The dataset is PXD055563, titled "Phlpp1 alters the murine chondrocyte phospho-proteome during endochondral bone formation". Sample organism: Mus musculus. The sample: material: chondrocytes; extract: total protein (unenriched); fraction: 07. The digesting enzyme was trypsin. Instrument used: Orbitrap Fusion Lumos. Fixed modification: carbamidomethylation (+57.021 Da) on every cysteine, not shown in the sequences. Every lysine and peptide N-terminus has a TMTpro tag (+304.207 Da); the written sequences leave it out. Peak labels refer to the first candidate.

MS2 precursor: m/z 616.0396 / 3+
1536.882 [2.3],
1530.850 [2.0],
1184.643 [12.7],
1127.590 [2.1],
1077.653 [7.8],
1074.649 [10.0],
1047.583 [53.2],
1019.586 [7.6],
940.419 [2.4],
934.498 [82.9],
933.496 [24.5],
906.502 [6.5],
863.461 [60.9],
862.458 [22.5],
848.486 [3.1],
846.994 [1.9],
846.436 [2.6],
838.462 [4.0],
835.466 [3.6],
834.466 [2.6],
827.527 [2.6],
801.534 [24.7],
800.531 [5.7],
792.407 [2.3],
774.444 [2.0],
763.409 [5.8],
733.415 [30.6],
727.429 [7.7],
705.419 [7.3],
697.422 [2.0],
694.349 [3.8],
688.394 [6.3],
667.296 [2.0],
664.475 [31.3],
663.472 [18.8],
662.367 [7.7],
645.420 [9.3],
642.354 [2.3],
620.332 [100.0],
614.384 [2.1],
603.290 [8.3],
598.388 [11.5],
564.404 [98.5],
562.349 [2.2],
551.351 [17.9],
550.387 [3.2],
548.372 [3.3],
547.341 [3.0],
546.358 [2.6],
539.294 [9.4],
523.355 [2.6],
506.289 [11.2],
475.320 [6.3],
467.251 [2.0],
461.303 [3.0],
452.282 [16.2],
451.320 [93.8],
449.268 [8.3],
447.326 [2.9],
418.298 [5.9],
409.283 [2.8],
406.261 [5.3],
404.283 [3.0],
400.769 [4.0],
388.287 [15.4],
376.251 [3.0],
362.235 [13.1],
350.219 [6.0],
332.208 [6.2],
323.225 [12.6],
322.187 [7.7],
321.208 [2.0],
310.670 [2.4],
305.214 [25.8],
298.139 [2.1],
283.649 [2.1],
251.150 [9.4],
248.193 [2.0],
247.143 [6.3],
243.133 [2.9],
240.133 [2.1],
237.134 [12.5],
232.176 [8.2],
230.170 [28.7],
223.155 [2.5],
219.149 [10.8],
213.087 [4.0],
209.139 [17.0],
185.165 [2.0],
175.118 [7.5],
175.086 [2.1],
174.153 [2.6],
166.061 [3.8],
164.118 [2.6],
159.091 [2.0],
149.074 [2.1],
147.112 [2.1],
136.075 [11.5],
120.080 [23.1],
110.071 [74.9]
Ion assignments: 110.071: imm(H) | 209.139: HV-CO internal | 223.155: IH-CO internal | 237.134: HV internal | 243.133: LE internal | 251.150: IH internal | 305.214: tag ion | 322.187: AIH internal | 350.219: IHV internal | 362.235: b1 | 400.769: y4 2+ | 449.268: b2 | 451.320: y1 | 506.289: b3 | 564.404: y2 | 620.332: b4 | 663.472: y3 | 705.419: a5 | 733.415: b5 | 800.531: y4 | 834.466: a6 | 862.458: b6 | 933.496: b7
Plausible peptides:
1. GSGNLEAIHVIK	99%
Share of listed intensity explained: 48%
Cleavages seen: 11 of 11
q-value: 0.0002
Protein: T-complex protein 1 subunit beta (Cct2, P80314)